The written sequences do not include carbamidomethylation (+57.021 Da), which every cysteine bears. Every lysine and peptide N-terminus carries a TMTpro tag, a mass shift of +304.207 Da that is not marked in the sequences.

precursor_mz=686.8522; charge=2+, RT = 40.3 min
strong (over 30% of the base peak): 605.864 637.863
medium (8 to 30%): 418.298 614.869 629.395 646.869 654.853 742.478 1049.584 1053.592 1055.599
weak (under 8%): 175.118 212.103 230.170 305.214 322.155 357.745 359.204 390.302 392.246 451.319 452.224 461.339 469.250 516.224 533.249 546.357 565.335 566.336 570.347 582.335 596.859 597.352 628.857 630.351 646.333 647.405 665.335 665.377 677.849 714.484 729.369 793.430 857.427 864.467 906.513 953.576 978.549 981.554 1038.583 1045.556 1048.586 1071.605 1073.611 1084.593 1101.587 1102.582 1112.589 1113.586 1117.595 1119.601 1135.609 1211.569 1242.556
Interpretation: IQT(ph)LPNM(ox)R (confident, 99%)
PTMs: phosphorylation on T3 and oxidation on M7 | Elemental formula: C49[13C]7H99N14[15N]2O19PS | Theoretical neutral mass: 1371.6906 Da | Mass error: -0.6 ppm | Explained intensity: 40% | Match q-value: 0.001 | Species: Homo sapiens | Measured neutral mass: 1371.690 Da
Peak annotations: 175.118 y1; 305.214 cleaved tag; 322.155 y2; 390.302 a1; 418.298 b1; 469.250 y4-CH4SO; 516.224 y4-NH3; 533.249 y4; 546.357 b2; 582.335 y5-CH4SO; 629.395 b3-H3PO4; 637.863 prec-H3PO4 2+; 646.333 y5; 654.853 prec-CH4SO 2+; 677.849 prec-H2O 2+; 729.369 y6-H3PO4; 742.478 b4-H3PO4; 857.427 y7-H3PO4; 953.576 b6-H3PO4

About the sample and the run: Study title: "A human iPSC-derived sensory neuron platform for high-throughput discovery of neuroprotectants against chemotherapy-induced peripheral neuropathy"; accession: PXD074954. The sample comes from Homo sapiens. Recorded for this sample: run type: fraction series; extract: Fe-NTA phosphopeptide enrichment; fraction: 24. Cleavage enzyme: trypsin. The measurements used Orbitrap Ascend as the mass spectrometer and HCD for fragmentation.